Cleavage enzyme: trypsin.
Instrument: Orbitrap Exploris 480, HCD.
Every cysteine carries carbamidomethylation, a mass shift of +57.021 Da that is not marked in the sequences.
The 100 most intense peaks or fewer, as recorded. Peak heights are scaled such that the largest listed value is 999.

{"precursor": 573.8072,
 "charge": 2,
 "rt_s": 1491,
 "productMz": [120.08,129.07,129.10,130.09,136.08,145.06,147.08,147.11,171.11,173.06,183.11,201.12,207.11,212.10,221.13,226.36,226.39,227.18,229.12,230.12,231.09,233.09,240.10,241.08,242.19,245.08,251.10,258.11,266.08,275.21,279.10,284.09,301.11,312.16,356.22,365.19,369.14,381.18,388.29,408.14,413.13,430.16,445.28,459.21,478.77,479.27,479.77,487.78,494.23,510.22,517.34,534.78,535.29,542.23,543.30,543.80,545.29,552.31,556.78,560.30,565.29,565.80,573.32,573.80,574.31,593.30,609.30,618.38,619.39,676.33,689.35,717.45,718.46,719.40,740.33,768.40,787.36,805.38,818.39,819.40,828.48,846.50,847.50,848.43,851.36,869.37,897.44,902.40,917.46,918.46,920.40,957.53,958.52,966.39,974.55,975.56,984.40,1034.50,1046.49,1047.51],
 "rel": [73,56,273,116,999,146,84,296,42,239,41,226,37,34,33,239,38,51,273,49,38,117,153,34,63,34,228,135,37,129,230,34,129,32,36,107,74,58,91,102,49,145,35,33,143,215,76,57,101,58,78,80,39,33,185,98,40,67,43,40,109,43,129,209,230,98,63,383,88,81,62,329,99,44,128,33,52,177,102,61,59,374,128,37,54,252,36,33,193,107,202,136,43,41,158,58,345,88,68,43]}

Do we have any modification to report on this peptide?
Yes. The peptide carries the following: carbamylation on the N-terminus.

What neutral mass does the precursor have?
M = (m/z − 1.00728) × 2 = 1145.600 Da.

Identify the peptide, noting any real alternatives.
[+43.0058]-EQEVTELKK
Confidence: 90%

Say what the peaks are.
y1 (147.11) | y2 (275.21) | y3 (388.29) | y4 (517.34) | y5 (618.38) | y6 (717.45) | y7 (846.50) | y8 (974.55) | y8(2+) (487.78) | b1 (173.06) | b2 (301.11) | b3 (430.16) | y1-18 (129.10) | y1-17 (130.09) | y7-18 (828.48) | y8-17 (957.53) | y8-18(2+) (478.77) | y8-17(2+) (479.27) | b2-17 (284.09) | b3-17 (413.13) | a1 (145.06) | prec-17(2+) (565.29) | prec(2+) (573.80) | int EVTE (459.21) | y8-17(2+) isotope (479.77) | prec(2+) isotope (574.31) | y5 isotope (619.39) | y6 isotope (718.46) | y7 isotope (847.50) | y8 isotope (975.56)

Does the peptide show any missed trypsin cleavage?
Missed cleavages: 1; C-terminal to K8.